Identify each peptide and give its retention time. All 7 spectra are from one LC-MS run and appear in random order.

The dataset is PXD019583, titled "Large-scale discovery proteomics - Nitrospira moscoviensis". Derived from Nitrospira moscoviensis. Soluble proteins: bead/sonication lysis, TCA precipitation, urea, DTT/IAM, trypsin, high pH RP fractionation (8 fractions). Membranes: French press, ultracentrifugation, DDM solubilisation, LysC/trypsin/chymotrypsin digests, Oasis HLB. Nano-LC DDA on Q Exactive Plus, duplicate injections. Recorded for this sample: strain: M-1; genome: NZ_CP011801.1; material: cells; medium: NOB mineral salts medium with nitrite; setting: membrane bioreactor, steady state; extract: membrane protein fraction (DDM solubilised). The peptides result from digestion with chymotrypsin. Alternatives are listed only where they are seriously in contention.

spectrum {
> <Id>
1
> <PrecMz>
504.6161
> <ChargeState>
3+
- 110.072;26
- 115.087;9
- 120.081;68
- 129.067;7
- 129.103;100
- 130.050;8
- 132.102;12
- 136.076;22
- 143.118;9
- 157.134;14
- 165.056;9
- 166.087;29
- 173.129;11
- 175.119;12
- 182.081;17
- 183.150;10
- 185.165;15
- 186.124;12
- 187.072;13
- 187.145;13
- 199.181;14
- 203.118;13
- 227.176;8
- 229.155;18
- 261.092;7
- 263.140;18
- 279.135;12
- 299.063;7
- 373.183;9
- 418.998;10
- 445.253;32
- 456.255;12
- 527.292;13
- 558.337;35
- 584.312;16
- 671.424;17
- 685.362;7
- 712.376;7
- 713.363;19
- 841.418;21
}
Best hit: RDAIAGEQIIAQAR
Confidence: 99%
Labelled peaks: y1 at 175.119, y4 at 445.253, y5 at 558.337, y6 at 671.424, b4 at 456.255, b5 at 527.292, b6 at 584.312, b7 at 713.363, b8 at 841.418, a7 at 685.362
Elution time: 18.6 minutes

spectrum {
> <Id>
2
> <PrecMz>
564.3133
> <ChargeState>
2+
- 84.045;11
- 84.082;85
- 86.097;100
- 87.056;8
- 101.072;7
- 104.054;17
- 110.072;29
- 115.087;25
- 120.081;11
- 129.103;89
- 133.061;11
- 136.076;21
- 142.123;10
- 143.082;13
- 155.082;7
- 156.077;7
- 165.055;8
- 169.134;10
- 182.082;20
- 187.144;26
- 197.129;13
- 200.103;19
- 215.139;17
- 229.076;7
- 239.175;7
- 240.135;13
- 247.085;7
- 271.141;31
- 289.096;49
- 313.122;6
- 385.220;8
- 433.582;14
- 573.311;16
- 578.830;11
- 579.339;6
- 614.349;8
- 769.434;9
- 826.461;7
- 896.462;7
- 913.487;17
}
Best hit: ITSGPVGRNLN
Confidence: 99%
Labelled peaks: y1 at 133.061, y5 at 573.311, y7 at 769.434, y7 2+ at 385.220, y8 at 826.461, y9 at 913.487, b2 at 215.139, y9-NH3 at 896.462, b2-H2O at 197.129, a2 at 187.144, immonium L/I at 86.097, immonium N at 87.056
Elution time: 12.1 minutes

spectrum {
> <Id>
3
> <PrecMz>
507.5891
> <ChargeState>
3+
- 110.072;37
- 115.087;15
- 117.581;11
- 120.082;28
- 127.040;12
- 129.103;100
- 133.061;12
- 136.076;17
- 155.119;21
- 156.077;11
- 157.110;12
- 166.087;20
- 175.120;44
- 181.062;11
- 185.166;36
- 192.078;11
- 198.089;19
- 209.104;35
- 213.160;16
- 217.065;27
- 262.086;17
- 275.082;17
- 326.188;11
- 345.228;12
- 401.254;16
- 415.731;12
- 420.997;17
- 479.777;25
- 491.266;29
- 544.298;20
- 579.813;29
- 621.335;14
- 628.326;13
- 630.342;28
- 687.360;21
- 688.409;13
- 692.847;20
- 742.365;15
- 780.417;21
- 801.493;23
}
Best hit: M[+15.9949]NTAEKERQLER
Confidence: 99%
Labelled peaks: y1 at 175.120, y6 2+ at 415.731, y7 2+ at 479.777, y8 2+ at 544.298, y9 2+ at 579.813, y10 2+ at 630.342, y11 2+ at 687.360, b2 at 262.086, y1-H2O at 157.110, y10-H2O 2+ at 621.335, b2-CH4SO at 198.089
Elution time: 5.3 minutes

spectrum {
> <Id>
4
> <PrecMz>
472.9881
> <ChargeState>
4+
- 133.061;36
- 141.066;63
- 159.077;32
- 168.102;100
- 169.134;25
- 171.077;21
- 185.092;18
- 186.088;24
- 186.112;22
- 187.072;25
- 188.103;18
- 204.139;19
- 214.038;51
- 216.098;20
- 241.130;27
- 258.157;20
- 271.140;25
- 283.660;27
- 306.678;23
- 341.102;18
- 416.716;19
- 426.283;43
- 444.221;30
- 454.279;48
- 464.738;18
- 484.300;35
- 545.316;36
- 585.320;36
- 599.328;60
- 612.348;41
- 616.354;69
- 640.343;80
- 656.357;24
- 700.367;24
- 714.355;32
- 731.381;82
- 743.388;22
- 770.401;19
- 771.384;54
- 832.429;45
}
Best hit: ADTRPVMANTTDAGRAKN
Confidence: 99%
Labelled peaks: y1 at 133.061, y5 at 545.316, y6 at 616.354, y7 at 731.381, y8 at 832.429, y8 2+ at 416.716, b2 at 187.072, b4 at 444.221, b5 2+ at 271.140, b6 at 640.343, b7 at 771.384, y6-NH3 at 599.328, y7-NH3 at 714.355, a2 at 159.077, a6 at 612.348, a7 at 743.388, internal-AN at 186.088, internal-NT-CO at 188.103, internal-NT at 216.098, internal-TR at 258.157, internal-TRPV at 454.279
Elution time: 9.6 minutes

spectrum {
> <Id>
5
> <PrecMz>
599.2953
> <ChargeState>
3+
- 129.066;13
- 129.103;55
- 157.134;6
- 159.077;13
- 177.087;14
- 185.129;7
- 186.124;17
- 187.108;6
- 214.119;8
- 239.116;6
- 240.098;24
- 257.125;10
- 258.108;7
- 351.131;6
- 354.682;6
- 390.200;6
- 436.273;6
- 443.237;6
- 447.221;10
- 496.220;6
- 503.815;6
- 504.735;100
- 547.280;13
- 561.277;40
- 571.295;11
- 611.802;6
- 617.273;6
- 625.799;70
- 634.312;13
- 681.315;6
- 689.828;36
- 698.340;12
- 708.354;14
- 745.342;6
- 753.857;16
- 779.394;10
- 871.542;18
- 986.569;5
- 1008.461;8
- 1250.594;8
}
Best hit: SRAQQHANDLEQQLAS
Confidence: 99%
Labelled peaks: y2 at 177.087, b4 at 443.237, b5 at 571.295, b6 at 708.354, b6 2+ at 354.682, b7 at 779.394, b7 2+ at 390.200, b8 2+ at 447.221, b9 at 1008.461, b9 2+ at 504.735, b10 2+ at 561.277, b11 at 1250.594, b11 2+ at 625.799, b12 2+ at 689.828, b13 2+ at 753.857, y2-H2O at 159.077, b9-NH3 2+ at 496.220, b12-NH3 2+ at 681.315, b13-NH3 2+ at 745.342, internal-LA-CO at 157.134, internal-LA at 185.129, internal-EQ-H2O at 240.098, internal-QQ at 257.125, internal-EQ at 258.108
Elution time: 15.6 minutes

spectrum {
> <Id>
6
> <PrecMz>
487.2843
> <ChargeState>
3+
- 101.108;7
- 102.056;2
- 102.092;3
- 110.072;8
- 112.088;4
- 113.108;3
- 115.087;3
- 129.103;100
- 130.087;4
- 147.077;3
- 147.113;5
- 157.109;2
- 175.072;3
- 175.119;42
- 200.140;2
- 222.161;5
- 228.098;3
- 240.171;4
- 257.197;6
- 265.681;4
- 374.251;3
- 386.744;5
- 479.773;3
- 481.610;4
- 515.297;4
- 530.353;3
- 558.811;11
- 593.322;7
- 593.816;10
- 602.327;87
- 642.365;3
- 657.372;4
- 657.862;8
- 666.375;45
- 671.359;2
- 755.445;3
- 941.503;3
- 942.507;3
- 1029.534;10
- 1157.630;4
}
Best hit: KKSSAGELERAKR
Confidence: 99%
Labelled peaks: y1 at 175.119, y3 at 374.251, y4 at 530.353, y4 2+ at 265.681, y6 2+ at 386.744, y8 2+ at 479.773, y9 2+ at 515.297, y10 2+ at 558.811, y11 2+ at 602.327, y12 2+ at 666.375, b2 at 257.197, b2 2+ at 129.103, b11 at 1157.630, y1-H2O at 157.109, y5-NH3 at 642.365, y11-H2O 2+ at 593.322, y11-NH3 2+ at 593.816, y12-H2O 2+ at 657.372, y12-NH3 2+ at 657.862, b2-NH3 at 240.171, a1 at 101.108, precursor-NH3 3+ at 481.610, internal-SS-CO at 147.077, internal-SS at 175.072, internal-AK at 200.140, immonium E at 102.056, immonium R-NH3 at 112.088
Elution time: 3.4 minutes

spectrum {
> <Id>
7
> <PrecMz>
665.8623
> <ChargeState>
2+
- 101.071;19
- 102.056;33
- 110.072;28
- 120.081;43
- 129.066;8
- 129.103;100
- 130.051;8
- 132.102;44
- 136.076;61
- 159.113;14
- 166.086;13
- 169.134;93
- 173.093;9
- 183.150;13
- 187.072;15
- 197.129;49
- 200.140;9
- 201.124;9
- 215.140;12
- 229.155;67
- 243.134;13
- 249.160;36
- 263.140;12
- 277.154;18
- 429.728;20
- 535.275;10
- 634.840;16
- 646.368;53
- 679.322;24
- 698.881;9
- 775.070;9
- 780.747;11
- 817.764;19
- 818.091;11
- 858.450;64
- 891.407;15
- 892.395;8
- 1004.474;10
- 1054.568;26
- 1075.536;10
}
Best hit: IYPVPDLRNPF
Confidence: 99%
Labelled peaks: y1 at 166.086, y2 at 263.140, y5 at 646.368, y7 at 858.450, y7 2+ at 429.728, y9 at 1054.568, b2 at 277.154, a2 at 249.160, immonium F at 120.081, immonium Y at 136.076
Elution time: 33.2 minutes